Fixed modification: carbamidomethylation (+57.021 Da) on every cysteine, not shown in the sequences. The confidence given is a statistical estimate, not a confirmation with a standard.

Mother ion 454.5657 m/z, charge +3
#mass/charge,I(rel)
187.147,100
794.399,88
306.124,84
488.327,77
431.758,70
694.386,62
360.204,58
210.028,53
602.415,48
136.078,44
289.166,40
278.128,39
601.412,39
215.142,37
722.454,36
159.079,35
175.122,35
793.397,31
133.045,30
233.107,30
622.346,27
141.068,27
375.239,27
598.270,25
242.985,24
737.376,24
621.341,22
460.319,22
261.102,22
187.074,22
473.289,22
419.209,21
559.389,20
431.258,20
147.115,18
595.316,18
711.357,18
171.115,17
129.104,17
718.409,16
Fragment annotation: y1 +R 175.122, y3 +GG 289.166, y4 +A 360.204, y5 +L 473.289, b5-18 598.270, b6-18 711.357, imm Y 136.078
ID: ESYHVICLAGGR
Confidence: probable
Mods: only the fixed ones
Formula: C58H92N18O18S
Calculated mass: 1360.6558 Da
Precursor error: +14.3 ppm
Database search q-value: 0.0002
Precursor neutral mass: 1360.675 Da

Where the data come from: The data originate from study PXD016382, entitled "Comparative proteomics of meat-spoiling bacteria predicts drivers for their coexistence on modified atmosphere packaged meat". Sample conditions: material: bacterial cells; medium: meat simulation medium; time: exponential growth phase. Protein cleavage by trypsin. The peptide ions were fragmented by HCD; the mass spectrometer was Q Exactive HF-X.